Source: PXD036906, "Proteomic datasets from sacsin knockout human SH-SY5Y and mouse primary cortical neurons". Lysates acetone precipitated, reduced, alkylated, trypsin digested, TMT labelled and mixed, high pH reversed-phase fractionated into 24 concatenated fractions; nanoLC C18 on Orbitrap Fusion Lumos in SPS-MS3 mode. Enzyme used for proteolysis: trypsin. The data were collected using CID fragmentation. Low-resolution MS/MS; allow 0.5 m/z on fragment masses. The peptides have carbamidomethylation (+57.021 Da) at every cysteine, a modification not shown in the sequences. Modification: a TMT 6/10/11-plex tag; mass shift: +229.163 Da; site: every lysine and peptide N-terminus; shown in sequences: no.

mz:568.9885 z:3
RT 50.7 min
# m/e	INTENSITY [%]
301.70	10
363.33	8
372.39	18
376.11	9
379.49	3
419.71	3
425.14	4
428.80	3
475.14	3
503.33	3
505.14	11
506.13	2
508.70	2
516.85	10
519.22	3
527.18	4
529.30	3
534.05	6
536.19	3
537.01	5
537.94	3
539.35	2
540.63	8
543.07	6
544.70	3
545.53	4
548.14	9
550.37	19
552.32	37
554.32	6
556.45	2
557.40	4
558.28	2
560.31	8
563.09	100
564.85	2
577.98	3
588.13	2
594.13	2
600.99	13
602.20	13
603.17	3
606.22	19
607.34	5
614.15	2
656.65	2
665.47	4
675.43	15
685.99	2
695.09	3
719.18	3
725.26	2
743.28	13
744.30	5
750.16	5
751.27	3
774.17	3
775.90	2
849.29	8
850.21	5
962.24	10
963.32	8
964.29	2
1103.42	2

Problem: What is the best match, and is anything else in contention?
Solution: NMFQVIHTEK
Estimated confidence: firm

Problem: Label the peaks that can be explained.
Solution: 372.39 y4^2+, 376.11 y1, 425.14 b5^2+, 428.80 y5^2+, 475.14 b2, 505.14 y2, 506.13 y2 iso1, 550.37 b7^2+, 563.09 prec-18^3+, 600.99 b8^2+, 606.22 y3, 607.34 y3 iso1, 725.26 y4-18, 743.28 y4, 744.30 y4 iso1, 750.16 b4, 751.27 b4 iso1, 849.29 b5, 850.21 b5 iso1, 962.24 b6

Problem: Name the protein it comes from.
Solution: Ras GTPase-activating protein 2 (Rasa2, P58069), residues 671 to 680.